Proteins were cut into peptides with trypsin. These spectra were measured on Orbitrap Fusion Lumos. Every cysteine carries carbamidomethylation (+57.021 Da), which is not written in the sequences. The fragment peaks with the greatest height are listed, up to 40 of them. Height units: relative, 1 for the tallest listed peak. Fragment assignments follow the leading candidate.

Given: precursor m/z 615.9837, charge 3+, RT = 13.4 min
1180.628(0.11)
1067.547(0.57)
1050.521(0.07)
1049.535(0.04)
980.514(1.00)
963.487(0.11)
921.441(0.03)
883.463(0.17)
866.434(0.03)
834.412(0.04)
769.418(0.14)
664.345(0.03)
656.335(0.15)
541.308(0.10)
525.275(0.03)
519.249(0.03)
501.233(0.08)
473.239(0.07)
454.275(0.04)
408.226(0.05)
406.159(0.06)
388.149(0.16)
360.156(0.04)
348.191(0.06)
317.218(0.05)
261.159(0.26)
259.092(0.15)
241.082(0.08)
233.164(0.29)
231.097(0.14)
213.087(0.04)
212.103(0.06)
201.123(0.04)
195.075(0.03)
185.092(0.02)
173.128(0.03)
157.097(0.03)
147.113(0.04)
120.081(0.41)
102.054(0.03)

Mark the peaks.
147.11 is y1 +K, 317.22 is y3 +GL, 454.28 is y4 +H, 541.31 is y5 +S, 656.34 is y6 +D, 769.42 is y7 +L, 883.46 is y8 +N, 980.51 is y9 +P, 1067.55 is y10 +S, 1180.63 is y11 +L, 259.09 is b2 +EE, 406.16 is b3 +F, 519.25 is b4 +L, 866.43 is b7 +FLS, 963.49 is b8 +P, 1049.54 is y10-H2O, 1050.52 is y10-NH3, 525.28 is y10-H2O(2+), 241.08 is b2-H2O, 388.15 is b3-H2O, 501.23 is b4-H2O, 102.05 is a1, 231.10 is a2, 157.10 is int SP-CO, 173.13 is int LS-CO, 185.09 is int SP, 201.12 is int LS, 212.10 is int PN, 233.16 is int FL-CO, 261.16 is int FL, 348.19 is int FLS, 408.23 is int FLF, 120.08 is F immonium

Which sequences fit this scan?
#1 EEFLFLSPNLDSHGLK 99%

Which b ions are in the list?
b2, b3, b4, b7 and b8.